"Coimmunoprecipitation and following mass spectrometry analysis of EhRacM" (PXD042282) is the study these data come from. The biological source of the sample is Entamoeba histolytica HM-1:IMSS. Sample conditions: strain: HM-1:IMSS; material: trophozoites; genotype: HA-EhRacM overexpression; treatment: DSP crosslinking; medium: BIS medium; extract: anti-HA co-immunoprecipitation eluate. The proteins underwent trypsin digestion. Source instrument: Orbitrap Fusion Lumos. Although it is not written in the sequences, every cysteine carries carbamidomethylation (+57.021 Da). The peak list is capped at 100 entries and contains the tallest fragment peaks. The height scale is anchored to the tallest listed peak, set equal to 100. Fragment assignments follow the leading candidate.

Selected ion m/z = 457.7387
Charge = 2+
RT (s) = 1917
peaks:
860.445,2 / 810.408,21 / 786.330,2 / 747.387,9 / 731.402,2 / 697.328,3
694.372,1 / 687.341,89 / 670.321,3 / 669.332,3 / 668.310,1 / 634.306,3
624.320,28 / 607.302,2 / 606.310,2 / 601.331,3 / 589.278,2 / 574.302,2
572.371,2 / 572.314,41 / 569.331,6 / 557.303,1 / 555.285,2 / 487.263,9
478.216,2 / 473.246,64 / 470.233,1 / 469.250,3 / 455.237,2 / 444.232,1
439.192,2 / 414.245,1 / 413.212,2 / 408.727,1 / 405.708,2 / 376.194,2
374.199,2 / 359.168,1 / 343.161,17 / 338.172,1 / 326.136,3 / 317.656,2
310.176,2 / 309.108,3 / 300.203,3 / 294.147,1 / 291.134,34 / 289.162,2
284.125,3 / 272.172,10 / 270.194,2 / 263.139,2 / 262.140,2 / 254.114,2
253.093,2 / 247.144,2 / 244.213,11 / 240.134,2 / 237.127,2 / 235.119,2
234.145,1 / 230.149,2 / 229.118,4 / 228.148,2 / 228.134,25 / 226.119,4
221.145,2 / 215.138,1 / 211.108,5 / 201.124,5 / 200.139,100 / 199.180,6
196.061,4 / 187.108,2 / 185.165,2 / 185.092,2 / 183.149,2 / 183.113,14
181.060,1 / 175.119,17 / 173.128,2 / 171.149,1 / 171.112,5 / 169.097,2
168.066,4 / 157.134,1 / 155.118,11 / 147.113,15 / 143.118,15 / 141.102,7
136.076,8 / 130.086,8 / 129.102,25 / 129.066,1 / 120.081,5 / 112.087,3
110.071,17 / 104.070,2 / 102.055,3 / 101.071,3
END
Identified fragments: 175.12: y1 +R; 289.16: y2 +N; 376.19: y3 +S; 473.25: y4 +P; 237.13: y4 2+; 572.31: y5 +V; 687.34: y6 +D; 228.13: b2 +NI; 343.16: b3 +D; 359.17: y3-NH3; 455.24: y4-H2O; 555.29: y5-NH3; 669.33: y6-H2O; 670.32: y6-NH3; 211.11: b2-NH3; 326.14: b3-NH3; 200.14: a2; 185.09: internal PS; 201.12: internal ID-CO; 229.12: internal ID; 112.09: imm. R-NH3
Candidate: NIDVPSNR - 99%
Modified residues: none
Formula: C37H63N13O14
Calculated monoisotopic mass: 913.4617 Da
Matched intensity: 51%
Bond coverage: 6 of 7
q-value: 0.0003
Precursor neutral mass: 913.463 Da
Residues the ladder does not order: N1-I2